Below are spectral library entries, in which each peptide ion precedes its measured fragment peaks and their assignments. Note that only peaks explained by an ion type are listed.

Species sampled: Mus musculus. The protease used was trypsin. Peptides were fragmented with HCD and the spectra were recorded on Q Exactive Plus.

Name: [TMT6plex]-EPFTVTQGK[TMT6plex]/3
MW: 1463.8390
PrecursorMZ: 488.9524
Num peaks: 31
101.071 9 imm Q
120.081 50 imm F
173.128 8 TV-CO internal
201.123 7 TV internal
212.102 4 TQ-H2O internal
217.133 4 PF-CO internal
217.151 5 y2^2
230.113 11 TQ internal
230.169 56 whole tag
245.128 3 PF internal
272.665 7 y3-NH3^2
323.191 3 y4-NH3^2
328.165 4 PFT-H2O internal
331.217 20 a1
331.704 3 y4^2
346.175 3 PFT internal
359.211 63 b1
376.274 57 y1
433.296 100 y2
456.264 24 b2
544.327 26 y3-NH3
561.354 29 y3
575.337 15 a3
603.332 32 b3
662.400 26 y4
676.384 12 a4
686.368 46 b4-H2O
704.379 50 b4
775.451 6 a5
785.435 4 b5-H2O
803.445 9 b5
Posterior probability: 0.99

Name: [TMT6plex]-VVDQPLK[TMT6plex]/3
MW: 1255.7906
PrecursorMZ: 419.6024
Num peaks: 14
101.071 14 imm Q
230.169 84 whole tag
245.180 5 y2^2
293.709 8 y3^2
301.243 13 a1
329.237 33 b1
376.274 100 y1
428.305 19 b2
489.358 36 y2
543.332 50 b3
586.411 25 y3
643.396 6 a4
654.365 9 b4-NH3
671.389 17 b4
Posterior probability: 0.95

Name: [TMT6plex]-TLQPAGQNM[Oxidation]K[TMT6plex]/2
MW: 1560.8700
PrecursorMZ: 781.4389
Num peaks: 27
230.169 57 whole tag
303.222 10 a1
331.217 35 b1
354.176 3 QPAG internal
376.274 12 y1
416.305 8 a2
426.290 4 b2-H2O
444.300 33 b2
459.311 10 y2-CH4SO
544.364 13 a3
554.349 2 b3-H2O
572.358 58 b3
637.351 3 y3
712.453 3 a5
740.443 9 b5
749.440 100 precursor-CH4SO^2
758.432 9 y5-CH4SO
772.925 3 precursor-NH3^2
797.465 3 b6
829.468 5 y6-CH4SO
925.523 4 b7
926.522 46 y7-CH4SO
990.518 10 y7
1011.576 5 a8
1039.562 5 b8
1054.577 3 y8-CH4SO
1167.656 4 y9-CH4SO
Posterior probability: 0.99

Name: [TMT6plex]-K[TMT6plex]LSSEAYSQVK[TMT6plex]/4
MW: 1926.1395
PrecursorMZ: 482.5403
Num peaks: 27
101.071 9 imm Q
102.055 3 imm E
136.075 85 imm Y
216.097 7 SQ internal
230.169 33 whole tag
294.217 3 b1^2
337.206 3 y4-NH3^2
350.759 3 b2^2
359.249 2 y1-NH3
376.274 94 y1
394.275 10 b3^2
428.784 4 b4-H2O^2
437.790 16 b4^2
475.343 42 y2
493.306 3 b5-H2O^2
502.311 100 b5^2
537.830 90 b6^2
586.375 11 y3-NH3
603.400 7 y3
619.361 19 b7^2
653.872 13 b8-H2O^2
662.879 5 b8^2
663.381 5 b8^2 M+1
673.405 4 y4-NH3
690.434 4 y4
1003.612 5 b5
1074.647 3 b6
Posterior probability: 0.99

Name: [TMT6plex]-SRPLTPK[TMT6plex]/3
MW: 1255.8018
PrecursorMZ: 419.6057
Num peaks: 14
112.087 12 imm R-NH3
230.169 100 whole tag
237.154 11 b2^2
237.167 18 y2^2
277.167 17 b3-NH3^2
285.680 20 b3^2
317.201 7 b1
376.274 48 y1
456.274 40 b2-NH3
473.326 62 y2
570.352 7 b3
574.373 9 y3
666.409 10 b4-NH3
784.503 7 y5
Posterior probability: 0.99